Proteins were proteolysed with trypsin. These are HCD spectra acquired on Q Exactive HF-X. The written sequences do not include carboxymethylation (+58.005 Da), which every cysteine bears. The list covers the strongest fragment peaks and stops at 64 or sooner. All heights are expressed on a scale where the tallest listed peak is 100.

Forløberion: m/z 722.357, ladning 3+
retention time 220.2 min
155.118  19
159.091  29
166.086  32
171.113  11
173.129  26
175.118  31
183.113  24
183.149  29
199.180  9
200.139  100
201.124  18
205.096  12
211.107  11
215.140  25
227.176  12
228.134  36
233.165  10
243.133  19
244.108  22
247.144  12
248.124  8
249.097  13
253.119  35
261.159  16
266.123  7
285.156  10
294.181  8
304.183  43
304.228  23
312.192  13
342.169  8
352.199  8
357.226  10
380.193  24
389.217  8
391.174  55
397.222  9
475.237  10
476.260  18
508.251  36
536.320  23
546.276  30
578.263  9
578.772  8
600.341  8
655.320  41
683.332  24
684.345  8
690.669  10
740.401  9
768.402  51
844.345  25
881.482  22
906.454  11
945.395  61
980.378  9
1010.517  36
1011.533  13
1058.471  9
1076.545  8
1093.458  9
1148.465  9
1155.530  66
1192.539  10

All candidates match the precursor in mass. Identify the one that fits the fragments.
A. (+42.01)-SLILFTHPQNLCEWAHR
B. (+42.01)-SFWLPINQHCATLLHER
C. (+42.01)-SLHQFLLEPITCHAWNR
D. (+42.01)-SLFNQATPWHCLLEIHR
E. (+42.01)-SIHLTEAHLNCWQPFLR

C: (+42.01)-SLHQFLLEPITCHAWNR.

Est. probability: 0.99
Marked peaks:
ion	m/z
y1 +R	175.118
y3 +WN	475.237
y4 +A	546.276
y5 +H	683.332
y5(2+)	342.169
y6 +C	844.345
y7 +T	945.395
y8 +I	1058.471
y9 +P	1155.530
y9(2+)	578.263
b2 +(+42.01)-SL	243.133
b3 +H	380.193
b4 +Q	508.251
b5 +F	655.320
b6 +L	768.402
b7 +L	881.482
b8 +E	1010.517
a2	215.140
a3	352.199
a6	740.401
int(LL-CO)	199.180
int(LL)	227.176
int(FL-CO)	233.165
int(FL)	261.159
int(HQ)	266.123
int(PIT-H2O)	294.181
int(PIT)	312.192
int(QFL)	389.217
imm W	159.091